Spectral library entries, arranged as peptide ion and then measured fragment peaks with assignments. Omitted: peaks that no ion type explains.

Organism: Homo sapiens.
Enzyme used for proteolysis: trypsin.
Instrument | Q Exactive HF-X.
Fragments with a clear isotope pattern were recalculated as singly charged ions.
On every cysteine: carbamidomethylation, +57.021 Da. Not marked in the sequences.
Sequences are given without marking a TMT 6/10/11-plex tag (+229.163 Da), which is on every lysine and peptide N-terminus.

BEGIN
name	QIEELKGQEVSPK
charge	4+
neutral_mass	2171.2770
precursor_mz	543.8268
mz	relative abundance	Annotation
102.055	195	imm(E)
230.171	999	tag ion
237.168	201	y(2)^2
315.131	55	internal-GQE
358.230	263	b(1)
376.276	660	y(1)
471.314	193	b(2)
473.330	693	y(2)
560.362	226	y(3)
729.398	200	b(4)
1171.747	95	a(6)
1199.742	359	b(6)
1256.764	152	b(7)
1356.828	120	a(8)
1384.823	228	b(8)
1485.870	123	a(9)
1513.865	295	b(9)
END
Confidence in the match: confident

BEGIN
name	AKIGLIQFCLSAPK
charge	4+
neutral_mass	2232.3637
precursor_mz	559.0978
mz	relative abundance	Annotation
101.071	73	imm(Q)
120.081	359	imm(F)
133.043	161	imm(C(cam))
230.171	294	tag ion
237.169	192	y(2)^2
308.108	23	internal-FC
376.277	309	y(1)
473.330	759	y(2)
544.367	74	y(3)
631.399	143	y(4)
658.467	35	b(2)
743.556	24	a(3)
744.484	33	y(5)
771.552	28	b(3)
828.573	220	b(4)
913.662	233	a(5)
941.657	819	b(5)
1026.747	162	a(6)
1054.741	714	b(6)
1154.806	160	a(7)
1182.801	999	b(7)
1301.874	80	a(8)
1312.844	22	b(8)-NH3
1329.869	183	b(8)
1461.905	99	a(9)
1489.895	51	b(9)
END
Confidence in the match: confident

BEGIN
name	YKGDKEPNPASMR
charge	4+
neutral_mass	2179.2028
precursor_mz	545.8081
mz	relative abundance	Annotation
102.055	71	imm(E)
136.076	176	imm(Y)
158.093	68	y(1)-NH3
175.119	278	y(1)
230.171	999	tag ion
561.284	139	y(5)
772.378	138	y(7)
922.542	167	b(4)
1258.679	111	y(9)
1380.849	111	a(6)
1408.843	200	b(6)
1619.941	391	b(8)
1716.996	48	b(9)
1788.036	52	b(10)
END
Confidence in the match: confident